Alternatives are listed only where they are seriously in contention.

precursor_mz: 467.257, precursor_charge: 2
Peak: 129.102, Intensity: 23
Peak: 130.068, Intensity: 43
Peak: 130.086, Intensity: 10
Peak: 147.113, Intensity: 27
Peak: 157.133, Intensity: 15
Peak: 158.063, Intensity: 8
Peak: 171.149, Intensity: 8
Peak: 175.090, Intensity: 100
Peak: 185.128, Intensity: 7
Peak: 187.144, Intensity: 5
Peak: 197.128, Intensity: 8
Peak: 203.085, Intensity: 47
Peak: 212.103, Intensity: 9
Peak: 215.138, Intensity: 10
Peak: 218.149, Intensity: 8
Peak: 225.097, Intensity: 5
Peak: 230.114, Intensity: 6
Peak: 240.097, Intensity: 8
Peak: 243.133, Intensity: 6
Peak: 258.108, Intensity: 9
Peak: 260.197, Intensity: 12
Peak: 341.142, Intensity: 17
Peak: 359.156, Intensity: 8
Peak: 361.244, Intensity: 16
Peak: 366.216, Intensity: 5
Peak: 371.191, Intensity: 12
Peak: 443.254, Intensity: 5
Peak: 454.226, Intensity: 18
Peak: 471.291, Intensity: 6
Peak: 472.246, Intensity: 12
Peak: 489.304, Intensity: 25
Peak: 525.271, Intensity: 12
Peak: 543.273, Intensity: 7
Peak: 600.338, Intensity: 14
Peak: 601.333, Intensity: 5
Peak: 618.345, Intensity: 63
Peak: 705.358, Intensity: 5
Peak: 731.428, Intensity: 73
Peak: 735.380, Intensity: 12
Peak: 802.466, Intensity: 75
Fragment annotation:
ion	m/z
y1 +K	147.113
y2 +I	260.197
y3 +T	361.244
y4 +Q	489.304
y5 +E	618.345
y6 +I	731.428
y6^2	366.216
y7 +A	802.466
b2 +MA	203.085
y1-H2O	129.102
y1-NH3	130.086
y4-H2O	471.291
y5-H2O	600.338
a2	175.090
int AI-CO	157.133
int AI	185.128
int TI-CO	187.144
int TI-H2O	197.128
int QT-H2O	212.103
int TI	215.138
int QT	230.114
int EQ-H2O	240.097
int IE	243.133
int EQ	258.108
int EQT	359.156
int IEQ	371.191
Peptide call: MAIEQTIK (confidence 0.99)
Modified residues: none
Formula: C40H72N10O13S
Calculated monoisotopic mass: 932.5001 Da
Intensity explained: 78%
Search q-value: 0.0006
Protein's organism: Homo sapiens
Measured neutral mass: 932.499 Da
Termini: one end was not made by the enzyme

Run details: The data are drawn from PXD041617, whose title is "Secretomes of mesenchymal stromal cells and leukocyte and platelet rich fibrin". The sample originates from Homo sapiens. Conditioned media (48 h supplement-free culture or L-PRF), 3 kDa ultrafiltration, BCA assay, 10 µg protein trypsin digested; 0.5 µg peptides on Ultimate 3000 nano-LC with Orbitrap Exploris 480, label-free quantitation. Sample details: material: L-PRF conditioned medium; extract: conditioned medium, 3 kDa ultrafiltration. Proteins were digested with trypsin. Peptides were fragmented with HCD.